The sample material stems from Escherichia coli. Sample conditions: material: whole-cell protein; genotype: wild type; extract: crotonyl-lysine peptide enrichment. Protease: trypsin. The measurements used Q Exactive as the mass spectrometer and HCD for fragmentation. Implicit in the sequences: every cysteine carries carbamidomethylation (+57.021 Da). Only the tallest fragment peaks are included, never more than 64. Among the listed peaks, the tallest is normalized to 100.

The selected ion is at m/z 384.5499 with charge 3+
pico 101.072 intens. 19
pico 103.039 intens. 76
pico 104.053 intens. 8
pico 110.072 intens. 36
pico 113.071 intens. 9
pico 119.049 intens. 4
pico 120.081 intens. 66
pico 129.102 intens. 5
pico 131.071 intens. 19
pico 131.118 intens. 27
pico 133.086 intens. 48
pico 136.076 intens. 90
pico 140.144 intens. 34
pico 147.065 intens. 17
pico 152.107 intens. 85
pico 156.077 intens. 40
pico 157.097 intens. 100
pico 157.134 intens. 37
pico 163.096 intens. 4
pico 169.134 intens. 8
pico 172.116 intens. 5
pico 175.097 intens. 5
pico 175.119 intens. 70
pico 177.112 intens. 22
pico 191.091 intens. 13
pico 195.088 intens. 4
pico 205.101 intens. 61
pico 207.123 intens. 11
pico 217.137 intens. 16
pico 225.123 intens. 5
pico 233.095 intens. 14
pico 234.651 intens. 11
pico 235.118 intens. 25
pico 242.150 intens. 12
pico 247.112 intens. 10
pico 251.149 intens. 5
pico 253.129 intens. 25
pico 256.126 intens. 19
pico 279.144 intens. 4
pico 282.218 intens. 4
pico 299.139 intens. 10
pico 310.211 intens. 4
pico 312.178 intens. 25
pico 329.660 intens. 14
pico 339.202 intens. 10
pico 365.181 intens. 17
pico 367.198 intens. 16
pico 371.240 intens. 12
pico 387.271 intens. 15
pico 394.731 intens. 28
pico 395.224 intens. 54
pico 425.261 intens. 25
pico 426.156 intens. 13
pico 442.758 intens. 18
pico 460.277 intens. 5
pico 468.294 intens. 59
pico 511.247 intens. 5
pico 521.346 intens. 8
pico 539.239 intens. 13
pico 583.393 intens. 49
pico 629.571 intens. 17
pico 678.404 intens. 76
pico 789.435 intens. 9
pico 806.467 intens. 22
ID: TMLQGK[+68.0262]LHR
ID confidence: near certain
PTMs: crotonylation on K6
Formula: C50H86N16O13S
Monoisotopic mass: 1150.6281 Da
Precursor mass error: -0.2 ppm
Matched intensity: 27%
Bond coverage: 6 of 8
From protein: Aspartate 1-decarboxylase (panD, P0A792)
Residues: 4-12
Species: Escherichia coli
Order taken from the database: T1-M2, G5-K6
Labelled peaks: 101.07 immonium Q; 104.05 immonium M; 110.07 immonium H; 175.12 y_1; 205.10 a_2; 233.10 b_2; 312.18 y_2; 395.22 y_6-17^2; 425.26 y_3; 460.28 y_7^2; 678.40 y_5; 789.44 y_6-17; 806.47 y_6